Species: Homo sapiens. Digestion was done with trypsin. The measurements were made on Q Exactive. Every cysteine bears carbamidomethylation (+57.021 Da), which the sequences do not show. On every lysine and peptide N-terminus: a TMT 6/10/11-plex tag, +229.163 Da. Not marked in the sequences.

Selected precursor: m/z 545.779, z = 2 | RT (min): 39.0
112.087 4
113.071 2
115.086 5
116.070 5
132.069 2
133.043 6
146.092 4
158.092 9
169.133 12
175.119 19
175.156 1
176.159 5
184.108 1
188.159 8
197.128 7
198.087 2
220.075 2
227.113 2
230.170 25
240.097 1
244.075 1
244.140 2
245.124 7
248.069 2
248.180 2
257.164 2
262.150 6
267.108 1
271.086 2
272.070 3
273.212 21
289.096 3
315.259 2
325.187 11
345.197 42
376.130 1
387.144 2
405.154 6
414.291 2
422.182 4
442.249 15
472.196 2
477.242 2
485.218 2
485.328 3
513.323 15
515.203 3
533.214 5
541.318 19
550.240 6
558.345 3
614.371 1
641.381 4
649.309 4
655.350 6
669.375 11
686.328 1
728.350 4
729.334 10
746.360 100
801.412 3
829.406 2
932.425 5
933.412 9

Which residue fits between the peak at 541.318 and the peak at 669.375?
Peak-to-peak difference 128.057; matches glutamine (Q), residue mass 128.059.

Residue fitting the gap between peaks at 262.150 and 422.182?
The two peaks differ by 160.032; this matches cysteine (C) with carbamidomethylation, residue mass 160.031.

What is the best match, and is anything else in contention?
DPVQCSR
Reliability: 99%

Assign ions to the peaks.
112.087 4 R-NH3 immonium
113.071 2 ?
115.086 5 ?
116.070 5 ?
132.069 2 ?
133.043 6 C(cam) immonium
146.092 4 ?
158.092 9 y1-NH3
169.133 12 PV-CO internal
175.119 19 y1
175.156 1 ?
176.159 5 ?
184.108 1 ?
188.159 8 ?
197.128 7 PV internal
198.087 2 ?
220.075 2 CS-CO internal
227.113 2 ?
230.170 25 whole tag
240.097 1 ?
244.075 1 ?
244.140 2 y2-H2O
245.124 7 y2-NH3
248.069 2 CS internal
248.180 2 ?
257.164 2 ?
262.150 6 y2
267.108 1 y4-NH3++
271.086 2 ?
272.070 3 ?
273.212 21 ?
289.096 3 QC internal
315.259 2 ?
325.187 11 PVQ internal
345.197 42 b1
376.130 1 QCS internal
387.144 2 ?
405.154 6 y3-NH3
414.291 2 ?
422.182 4 y3
442.249 15 b2
472.196 2 ?
477.242 2 ?
485.218 2 PVQC internal
485.328 3 ?
513.323 15 a3
515.203 3 ?
533.214 5 y4-NH3
541.318 19 b3
550.240 6 y4
558.345 3 ?
614.371 1 ?
641.381 4 a4
649.309 4 y5
655.350 6 ?
669.375 11 b4
686.328 1 ?
728.350 4 y6-H2O
729.334 10 y6-NH3
746.360 100 y6
801.412 3 a5
829.406 2 b5
932.425 5 ?
933.412 9 ?